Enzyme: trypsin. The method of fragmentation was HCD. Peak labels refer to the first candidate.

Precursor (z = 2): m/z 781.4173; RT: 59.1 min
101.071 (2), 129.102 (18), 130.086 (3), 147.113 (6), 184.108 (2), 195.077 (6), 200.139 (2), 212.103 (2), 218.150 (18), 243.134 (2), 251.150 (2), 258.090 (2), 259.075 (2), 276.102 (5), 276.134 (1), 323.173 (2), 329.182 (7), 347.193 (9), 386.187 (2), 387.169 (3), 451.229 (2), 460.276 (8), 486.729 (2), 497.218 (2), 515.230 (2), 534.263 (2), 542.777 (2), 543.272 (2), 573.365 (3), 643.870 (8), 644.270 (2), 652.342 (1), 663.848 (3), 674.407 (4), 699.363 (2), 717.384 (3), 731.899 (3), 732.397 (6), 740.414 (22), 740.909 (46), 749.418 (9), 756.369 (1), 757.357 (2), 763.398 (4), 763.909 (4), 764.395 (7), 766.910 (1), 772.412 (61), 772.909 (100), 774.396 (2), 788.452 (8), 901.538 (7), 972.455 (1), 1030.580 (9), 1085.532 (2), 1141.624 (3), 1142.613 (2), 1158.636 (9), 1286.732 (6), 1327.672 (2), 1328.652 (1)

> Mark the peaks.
{"y1 +K": 147.113, "y2 +A": 218.150, "y3 +E": 347.193, "y4 +L": 460.276, "y5 +L": 573.365, "y6 +T": 674.407, "y7 +N": 788.452, "y8 +I": 901.538, "y9 +E": 1030.580, "y10 +Q": 1158.636, "y11 +K": 1286.732, "y11 2+": 643.870, "y12 2+ +M(+15.99)": 717.384, "b2 +QM(+15.99)": 276.102, "y1-H2O": 129.102, "y1-NH3": 130.086, "y2-H2O": 200.139, "y3-H2O": 329.182, "b2-CH4SO": 212.103, "b2-H2O": 258.090, "b2-NH3": 259.075, "b3-H2O": 386.187, "b3-NH3": 387.169, "b4-NH3": 515.230, "b5-NH3": 644.270, "b6-H2O": 756.369, "b6-NH3": 757.357, "b8-NH3": 972.455, "b8-NH3 2+": 486.729, "b9-NH3": 1085.532, "b9-H2O 2+": 542.777, "b9-NH3 2+": 543.272, "b12-H2O 2+": 699.363, "a1": 101.071, "parent-CH4SO 2+": 749.418, "parent-H2O 2+": 772.412, "parent-NH3 2+": 772.909, "int. EI": 243.134}

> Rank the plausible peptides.
#1 QM(+15.99)KQEINTLLEAK: 0.99

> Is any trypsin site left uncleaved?
Missed sites: 1, after K3.

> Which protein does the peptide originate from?
Rho-associated protein kinase 1 (ROCK1, Q13464), residues 806 to 818.

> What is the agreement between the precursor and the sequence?
The theoretical m/z is 781.4163, which gives an error of +1.2 ppm.